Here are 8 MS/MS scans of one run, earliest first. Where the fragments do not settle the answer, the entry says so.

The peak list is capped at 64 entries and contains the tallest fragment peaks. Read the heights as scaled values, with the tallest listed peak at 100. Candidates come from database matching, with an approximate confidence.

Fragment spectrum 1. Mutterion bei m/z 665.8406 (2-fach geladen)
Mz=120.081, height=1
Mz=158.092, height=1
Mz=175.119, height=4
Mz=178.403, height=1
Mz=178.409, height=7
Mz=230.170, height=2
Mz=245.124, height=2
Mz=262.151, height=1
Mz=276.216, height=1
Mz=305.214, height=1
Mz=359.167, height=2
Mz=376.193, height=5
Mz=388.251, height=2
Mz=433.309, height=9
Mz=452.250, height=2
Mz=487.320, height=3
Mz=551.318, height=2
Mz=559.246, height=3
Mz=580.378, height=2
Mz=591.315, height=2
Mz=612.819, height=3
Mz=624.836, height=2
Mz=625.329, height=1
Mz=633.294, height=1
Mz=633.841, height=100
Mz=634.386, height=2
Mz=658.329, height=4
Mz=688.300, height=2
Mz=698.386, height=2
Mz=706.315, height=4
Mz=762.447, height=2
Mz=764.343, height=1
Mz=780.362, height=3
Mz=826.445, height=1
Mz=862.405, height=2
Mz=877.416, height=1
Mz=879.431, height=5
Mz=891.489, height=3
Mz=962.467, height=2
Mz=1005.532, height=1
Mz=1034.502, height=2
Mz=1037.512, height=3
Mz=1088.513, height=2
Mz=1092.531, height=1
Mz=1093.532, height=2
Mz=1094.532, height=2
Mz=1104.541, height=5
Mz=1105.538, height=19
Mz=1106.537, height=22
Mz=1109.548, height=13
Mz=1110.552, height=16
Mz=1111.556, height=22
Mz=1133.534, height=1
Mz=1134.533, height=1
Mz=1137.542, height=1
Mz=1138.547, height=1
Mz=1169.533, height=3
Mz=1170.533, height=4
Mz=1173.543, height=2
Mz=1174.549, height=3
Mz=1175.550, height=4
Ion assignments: 633.841 (parent-64^2+), 376.193 (y3), 879.431 (y7), 175.119 (y1), 780.362 (y6), 487.320 (b2-64), 891.489 (b5-64), 762.447 (b4-64), 634.386 (b3-64), 551.318 (b2), 452.250 (b1), 245.124 (y2-17), 698.386 (b3), 359.167 (y3-17), 862.405 (y7-17), 158.092 (y1-17), 1138.547 (b7-18), 633.294 (y5), 1005.532 (b6-64), 262.151 (y2), 305.214 (intact tag), 120.081 (F immonium), 826.445 (b4)
Candidate: (+304.21)-M(+15.99)VFQENSR
Confidence: 0.90
Calculated monoisotopic mass: 1329.6672 Da
Order taken from the database: none

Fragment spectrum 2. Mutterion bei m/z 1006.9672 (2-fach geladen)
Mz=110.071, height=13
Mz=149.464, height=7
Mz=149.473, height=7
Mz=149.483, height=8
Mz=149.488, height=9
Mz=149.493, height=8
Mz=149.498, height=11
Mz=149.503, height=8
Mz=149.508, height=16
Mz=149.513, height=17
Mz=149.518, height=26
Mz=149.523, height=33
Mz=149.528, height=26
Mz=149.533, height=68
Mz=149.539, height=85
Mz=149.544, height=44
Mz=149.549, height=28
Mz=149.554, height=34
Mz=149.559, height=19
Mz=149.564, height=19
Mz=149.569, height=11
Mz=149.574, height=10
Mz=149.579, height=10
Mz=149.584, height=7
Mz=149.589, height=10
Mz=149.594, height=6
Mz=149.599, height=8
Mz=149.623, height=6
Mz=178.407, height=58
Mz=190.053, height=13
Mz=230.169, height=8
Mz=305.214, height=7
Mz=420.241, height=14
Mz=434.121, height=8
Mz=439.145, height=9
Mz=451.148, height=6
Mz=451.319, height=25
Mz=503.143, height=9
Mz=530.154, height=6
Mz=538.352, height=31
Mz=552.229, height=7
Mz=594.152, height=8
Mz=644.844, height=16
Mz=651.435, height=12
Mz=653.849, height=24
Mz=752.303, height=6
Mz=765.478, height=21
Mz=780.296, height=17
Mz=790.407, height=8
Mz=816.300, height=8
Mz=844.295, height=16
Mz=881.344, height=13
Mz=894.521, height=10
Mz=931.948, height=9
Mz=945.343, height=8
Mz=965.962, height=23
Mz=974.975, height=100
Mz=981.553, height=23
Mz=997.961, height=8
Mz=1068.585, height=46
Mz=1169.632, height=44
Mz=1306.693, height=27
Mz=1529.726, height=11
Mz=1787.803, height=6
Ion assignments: 1068.585 (y7), 1169.632 (y8), 538.352 (y2), 1306.693 (y9), 451.319 (y1), 653.849 (y9^2+), 981.553 (y6), 765.478 (y4), 780.296 (b6-64), 644.844 (y9-18^2+), 844.295 (b6), 190.053 (b1), 881.344 (b7-64), 110.071 (H immonium), 651.435 (y3), 894.521 (y5), 945.343 (b7), 816.300 (a6), 594.152 (b4), 790.407 (y11^2+), 997.961 (parent-18^2+), 434.121 (b3), 305.214 (intact tag), 530.154 (b4-64)
Candidate: (+42.01)-M(+15.99)EDC(+57.02)LHTSSENLSK(+304.21)
Confidence: 0.99
Calculated monoisotopic mass: 2011.9151 Da
Order taken from the database: E2-D3

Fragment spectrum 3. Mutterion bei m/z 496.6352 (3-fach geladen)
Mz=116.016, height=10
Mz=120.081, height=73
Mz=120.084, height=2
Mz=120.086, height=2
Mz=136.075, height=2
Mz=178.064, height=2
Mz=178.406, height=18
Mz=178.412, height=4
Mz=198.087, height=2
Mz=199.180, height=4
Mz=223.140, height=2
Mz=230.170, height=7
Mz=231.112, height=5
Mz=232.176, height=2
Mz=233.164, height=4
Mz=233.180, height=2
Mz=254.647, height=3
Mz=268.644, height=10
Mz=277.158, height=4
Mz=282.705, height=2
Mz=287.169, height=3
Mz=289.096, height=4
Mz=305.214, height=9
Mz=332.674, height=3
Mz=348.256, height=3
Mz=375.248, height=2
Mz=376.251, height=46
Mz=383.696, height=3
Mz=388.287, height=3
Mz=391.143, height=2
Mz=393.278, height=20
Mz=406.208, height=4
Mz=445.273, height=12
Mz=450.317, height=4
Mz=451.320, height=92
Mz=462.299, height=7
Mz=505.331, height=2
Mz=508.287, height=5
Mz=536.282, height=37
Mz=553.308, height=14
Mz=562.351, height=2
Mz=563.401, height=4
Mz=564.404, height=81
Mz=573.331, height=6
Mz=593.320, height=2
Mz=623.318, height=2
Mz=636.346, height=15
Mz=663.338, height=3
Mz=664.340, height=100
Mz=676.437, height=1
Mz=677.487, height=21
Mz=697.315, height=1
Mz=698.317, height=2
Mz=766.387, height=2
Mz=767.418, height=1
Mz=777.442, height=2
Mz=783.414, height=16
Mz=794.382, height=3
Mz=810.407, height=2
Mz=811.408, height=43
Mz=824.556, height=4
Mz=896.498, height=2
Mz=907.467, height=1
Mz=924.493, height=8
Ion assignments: 664.340 (b3), 451.320 (y1), 564.404 (y2), 120.081 (F immonium), 376.251 (b1), 811.408 (b4), 536.282 (b2), 677.487 (y3), 783.414 (a4), 636.346 (a3), 305.214 (intact tag), 924.493 (b5), 508.287 (a2), 289.096 (internal-C(+57.02)Q), 824.556 (y4), 348.256 (a1), 794.382 (b4-17), 896.498 (a5), 282.705 (y2^2+), 907.467 (b5-17)
Candidate: (+304.21)-AC(+57.02)QFLIK(+304.21)
Confidence: 0.99
Calculated monoisotopic mass: 1486.8827 Da
Order taken from the database: none

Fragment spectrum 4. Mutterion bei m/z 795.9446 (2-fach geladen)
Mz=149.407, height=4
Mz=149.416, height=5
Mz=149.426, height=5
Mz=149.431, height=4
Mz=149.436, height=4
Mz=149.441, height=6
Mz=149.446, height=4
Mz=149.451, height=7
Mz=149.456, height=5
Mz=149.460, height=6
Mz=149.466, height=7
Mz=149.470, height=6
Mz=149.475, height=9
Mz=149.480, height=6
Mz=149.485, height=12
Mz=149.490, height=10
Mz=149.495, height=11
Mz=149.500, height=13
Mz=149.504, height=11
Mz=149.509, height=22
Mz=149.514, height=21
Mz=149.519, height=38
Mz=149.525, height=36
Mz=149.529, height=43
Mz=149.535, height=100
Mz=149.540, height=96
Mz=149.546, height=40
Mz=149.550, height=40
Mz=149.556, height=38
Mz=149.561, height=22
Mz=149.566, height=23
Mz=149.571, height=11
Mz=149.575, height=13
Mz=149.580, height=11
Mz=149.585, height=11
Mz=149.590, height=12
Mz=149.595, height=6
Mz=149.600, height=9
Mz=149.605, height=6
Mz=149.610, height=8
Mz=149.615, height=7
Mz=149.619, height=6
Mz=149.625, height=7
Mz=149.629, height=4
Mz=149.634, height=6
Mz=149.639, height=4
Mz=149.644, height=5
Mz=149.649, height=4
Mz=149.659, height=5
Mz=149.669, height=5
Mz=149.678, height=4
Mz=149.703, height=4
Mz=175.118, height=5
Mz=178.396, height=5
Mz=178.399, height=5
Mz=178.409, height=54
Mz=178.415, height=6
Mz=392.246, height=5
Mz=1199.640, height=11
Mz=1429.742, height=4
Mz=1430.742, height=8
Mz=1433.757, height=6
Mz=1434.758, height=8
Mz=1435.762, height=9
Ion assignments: 1199.640 (y10), 392.246 (b1), 175.118 (y1)
Candidate: (+304.21)-SPESVALIWER
Confidence: 0.60

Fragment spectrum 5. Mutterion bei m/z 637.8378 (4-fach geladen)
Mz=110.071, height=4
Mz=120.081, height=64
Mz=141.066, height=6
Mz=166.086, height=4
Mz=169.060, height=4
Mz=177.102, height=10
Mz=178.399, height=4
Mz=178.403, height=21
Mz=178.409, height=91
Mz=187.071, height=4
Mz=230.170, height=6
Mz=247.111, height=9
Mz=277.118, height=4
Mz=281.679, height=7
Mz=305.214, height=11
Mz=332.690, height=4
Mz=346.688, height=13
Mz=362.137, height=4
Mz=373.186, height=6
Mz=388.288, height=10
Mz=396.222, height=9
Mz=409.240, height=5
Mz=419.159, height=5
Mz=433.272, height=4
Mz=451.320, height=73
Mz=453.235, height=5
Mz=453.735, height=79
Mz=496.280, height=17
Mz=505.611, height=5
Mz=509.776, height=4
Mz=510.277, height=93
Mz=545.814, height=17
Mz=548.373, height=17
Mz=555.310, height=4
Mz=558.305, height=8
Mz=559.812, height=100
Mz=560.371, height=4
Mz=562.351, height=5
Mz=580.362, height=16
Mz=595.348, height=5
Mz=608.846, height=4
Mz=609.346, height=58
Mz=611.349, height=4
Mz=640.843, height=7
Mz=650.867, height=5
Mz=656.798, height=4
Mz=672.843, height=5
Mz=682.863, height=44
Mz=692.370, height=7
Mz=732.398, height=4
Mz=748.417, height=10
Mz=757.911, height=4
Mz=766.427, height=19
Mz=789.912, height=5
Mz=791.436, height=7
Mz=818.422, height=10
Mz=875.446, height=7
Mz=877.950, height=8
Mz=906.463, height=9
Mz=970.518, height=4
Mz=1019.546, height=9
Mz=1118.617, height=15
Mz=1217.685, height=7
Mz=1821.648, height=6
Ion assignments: 559.812 (b7^2+), 510.277 (b6^2+), 453.735 (b5^2+), 451.320 (y1), 120.081 (F immonium), 609.346 (b8^2+), 682.863 (b9^2+), 766.427 (y4), 580.362 (y2), 1118.617 (b7), 346.688 (b3^2+), 305.214 (intact tag), 818.422 (b12^2+), 748.417 (y4-18), 247.111 (internal-VM(+15.99)), 1019.546 (b6), 906.463 (b5), 396.222 (b4^2+), 692.370 (b3), 1217.685 (b8), 281.679 (y2-18^2+), 791.436 (b4), 789.912 (b11^2+), 419.159 (internal-M(+15.99)VDG), 562.351 (y2-18), 555.310 (b2), 277.118 (internal-FE), 732.398 (b10^2+), 187.071 (internal-EG), 110.071 (H immonium), 362.137 (internal-M(+15.99)VD), 169.060 (internal-EG-18), 970.518 (y6)
Candidate: (+304.21)-YSHVDLVVM(+15.99)VDGFEGEK(+304.21)
Confidence: 0.99
Calculated monoisotopic mass: 2547.3176 Da
Order taken from the database: Y1-S2, E14-G15

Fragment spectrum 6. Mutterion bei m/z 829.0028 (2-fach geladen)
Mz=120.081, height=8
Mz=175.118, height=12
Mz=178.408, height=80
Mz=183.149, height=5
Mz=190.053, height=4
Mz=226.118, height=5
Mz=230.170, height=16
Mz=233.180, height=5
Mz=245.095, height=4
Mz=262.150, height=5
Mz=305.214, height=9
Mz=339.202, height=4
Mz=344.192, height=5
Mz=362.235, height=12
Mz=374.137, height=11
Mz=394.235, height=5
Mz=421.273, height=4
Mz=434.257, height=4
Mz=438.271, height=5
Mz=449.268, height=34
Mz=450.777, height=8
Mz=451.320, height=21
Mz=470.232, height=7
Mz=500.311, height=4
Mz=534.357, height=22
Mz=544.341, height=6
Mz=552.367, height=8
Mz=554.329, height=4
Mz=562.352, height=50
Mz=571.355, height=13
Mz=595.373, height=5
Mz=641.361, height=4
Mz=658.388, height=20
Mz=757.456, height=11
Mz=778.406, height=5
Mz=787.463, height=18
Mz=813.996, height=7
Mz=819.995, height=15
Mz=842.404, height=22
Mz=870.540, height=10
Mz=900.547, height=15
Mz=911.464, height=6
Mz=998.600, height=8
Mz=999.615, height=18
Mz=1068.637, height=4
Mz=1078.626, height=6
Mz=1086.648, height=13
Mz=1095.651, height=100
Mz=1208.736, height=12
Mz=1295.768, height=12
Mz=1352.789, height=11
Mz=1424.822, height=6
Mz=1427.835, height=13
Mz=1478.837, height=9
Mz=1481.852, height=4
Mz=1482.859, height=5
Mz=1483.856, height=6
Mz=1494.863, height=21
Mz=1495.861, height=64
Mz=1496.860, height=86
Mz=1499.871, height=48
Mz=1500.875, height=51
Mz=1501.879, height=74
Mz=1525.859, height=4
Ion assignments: 1095.651 (y10), 562.352 (b3), 449.268 (b2), 534.357 (a3), 658.388 (y6), 999.615 (b7), 787.463 (b5), 900.547 (b6), 819.995 (parent-18^2+), 571.355 (y5), 1086.648 (b8), 175.118 (y1), 1295.768 (y12), 1208.736 (y11), 362.235 (b1), 757.456 (y7), 870.540 (y8), 305.214 (intact tag), 998.600 (y9), 544.341 (b3-18), 1078.626 (y10-17), 262.150 (y2), 226.118 (internal-PQ), 438.271 (internal-PQLV), 344.192 (y3-17), 421.273 (a2), 1068.637 (b8-18), 641.361 (y6-17), 339.202 (internal-LPQ), 554.329 (y5-17)
Candidate: (+304.21)-GSLPQLVSPIVSR
Confidence: 0.99
Calculated monoisotopic mass: 1655.9895 Da
Order taken from the database: P9-V11

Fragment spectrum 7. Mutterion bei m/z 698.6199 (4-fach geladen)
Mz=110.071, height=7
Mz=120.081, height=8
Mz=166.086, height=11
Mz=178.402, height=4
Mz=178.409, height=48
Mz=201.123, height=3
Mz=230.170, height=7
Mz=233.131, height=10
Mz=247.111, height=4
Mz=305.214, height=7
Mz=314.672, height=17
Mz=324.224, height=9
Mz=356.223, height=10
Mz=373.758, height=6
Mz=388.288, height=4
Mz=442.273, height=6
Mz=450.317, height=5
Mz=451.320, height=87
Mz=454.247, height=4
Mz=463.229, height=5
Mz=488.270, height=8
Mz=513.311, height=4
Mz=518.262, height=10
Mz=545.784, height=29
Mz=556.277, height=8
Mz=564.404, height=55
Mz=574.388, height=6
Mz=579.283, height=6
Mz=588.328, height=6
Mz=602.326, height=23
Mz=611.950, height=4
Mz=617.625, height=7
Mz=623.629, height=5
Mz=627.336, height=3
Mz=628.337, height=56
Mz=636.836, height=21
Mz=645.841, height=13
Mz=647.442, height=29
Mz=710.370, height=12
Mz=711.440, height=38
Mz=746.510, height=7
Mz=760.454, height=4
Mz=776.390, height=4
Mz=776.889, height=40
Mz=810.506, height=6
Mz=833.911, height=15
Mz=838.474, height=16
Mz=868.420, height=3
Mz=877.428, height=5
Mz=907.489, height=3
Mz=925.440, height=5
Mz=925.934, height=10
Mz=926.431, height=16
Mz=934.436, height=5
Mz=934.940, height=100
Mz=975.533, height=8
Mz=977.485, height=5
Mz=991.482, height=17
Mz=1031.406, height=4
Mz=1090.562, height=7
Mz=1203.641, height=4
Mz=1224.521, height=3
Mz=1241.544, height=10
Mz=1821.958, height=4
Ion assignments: 934.940 (b14^2+), 451.320 (y1), 628.337 (b3), 564.404 (y2), 776.889 (b11^2+), 711.440 (y3), 647.442 (y3-64), 545.784 (b7^2+), 602.326 (b8^2+), 636.836 (b9-18^2+), 314.672 (b3^2+), 991.482 (b15^2+), 926.431 (b14-17^2+), 838.474 (b5), 833.911 (b12^2+), 645.841 (b9^2+), 710.370 (b10-18^2+), 356.223 (y3^2+), 518.262 (b11^3+), 925.934 (b14-18^2+), 324.224 (y3-64^2+), 556.277 (b12^3+), 120.081 (F immonium), 488.270 (b6^2+), 975.533 (b6), 305.214 (intact tag), 110.071 (H immonium), 1090.562 (b7), 746.510 (y4-64), 442.273 (b1), 810.506 (y4), 877.428 (b13^2+), 463.229 (internal-DPLH), 623.629 (b14^3+), 513.311 (b2), 247.111 (internal-VM(+15.99)), 1203.641 (b8), 201.123 (internal-LS), 868.420 (b13-18^2+)
Candidate: (+304.21)-HADPLHDLSFDNSDLVM(+15.99)LK(+304.21)
Confidence: 0.99
Calculated monoisotopic mass: 2790.4508 Da
Order taken from the database: P4-L5, F10-D11

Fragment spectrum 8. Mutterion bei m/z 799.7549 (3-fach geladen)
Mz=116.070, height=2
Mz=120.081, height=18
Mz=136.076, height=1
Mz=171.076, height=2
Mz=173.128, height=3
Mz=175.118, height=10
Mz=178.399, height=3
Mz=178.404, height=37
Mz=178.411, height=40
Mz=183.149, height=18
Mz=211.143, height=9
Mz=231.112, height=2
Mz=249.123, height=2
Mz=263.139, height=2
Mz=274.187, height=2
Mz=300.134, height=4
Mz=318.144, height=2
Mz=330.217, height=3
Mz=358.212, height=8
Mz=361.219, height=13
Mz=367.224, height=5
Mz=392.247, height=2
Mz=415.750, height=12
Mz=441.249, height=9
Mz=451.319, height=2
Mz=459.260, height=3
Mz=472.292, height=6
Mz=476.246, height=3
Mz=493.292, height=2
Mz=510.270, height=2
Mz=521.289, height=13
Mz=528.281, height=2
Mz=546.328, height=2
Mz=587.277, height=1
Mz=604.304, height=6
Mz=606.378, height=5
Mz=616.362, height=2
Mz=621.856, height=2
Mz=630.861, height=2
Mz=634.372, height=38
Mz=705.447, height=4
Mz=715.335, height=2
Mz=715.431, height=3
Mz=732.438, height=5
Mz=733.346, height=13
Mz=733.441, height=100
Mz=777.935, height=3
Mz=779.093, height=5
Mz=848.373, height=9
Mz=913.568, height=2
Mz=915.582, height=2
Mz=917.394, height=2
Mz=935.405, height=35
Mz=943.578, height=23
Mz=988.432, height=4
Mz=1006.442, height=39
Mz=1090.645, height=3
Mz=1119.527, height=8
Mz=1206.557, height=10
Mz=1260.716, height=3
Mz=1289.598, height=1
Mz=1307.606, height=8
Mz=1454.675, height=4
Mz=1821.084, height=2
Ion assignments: 733.441 (b4), 1006.442 (y9), 634.372 (b3), 935.405 (y8), 943.578 (b6), 120.081 (F immonium), 183.149 (internal-PL-28), 361.219 (y3), 733.346 (y6), 521.289 (b2), 175.118 (y1), 1206.557 (y11), 211.143 (internal-PL), 848.373 (y7), 1307.606 (y12), 1119.527 (y10), 358.212 (internal-PLF), 604.304 (y5), 606.378 (a3), 1454.675 (y13), 705.447 (a4), 988.432 (y9-18), 715.431 (b4-18), 1090.645 (b7), 1260.716 (b9-18), 476.246 (y4), 459.260 (internal-PLFT), 917.394 (y8-18), 715.335 (y6-18), 392.247 (b1), 249.123 (internal-FT), 616.362 (b3-18), 493.292 (a2), 274.187 (y2), 915.582 (a6), 231.112 (internal-FT-18), 587.277 (y5-17), 1289.598 (y12-18)
Candidate: (+304.21)-SEIVPLFTSLASDEQDSVR
Confidence: 0.99
Calculated monoisotopic mass: 2396.2396 Da
Order taken from the database: P5-L6

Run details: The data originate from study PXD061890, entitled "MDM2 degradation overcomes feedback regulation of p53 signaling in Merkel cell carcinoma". Sample source (organism): Homo sapiens. The protease here was trypsin. Instrument used: Orbitrap Fusion Lumos. Fragmentation used: HCD.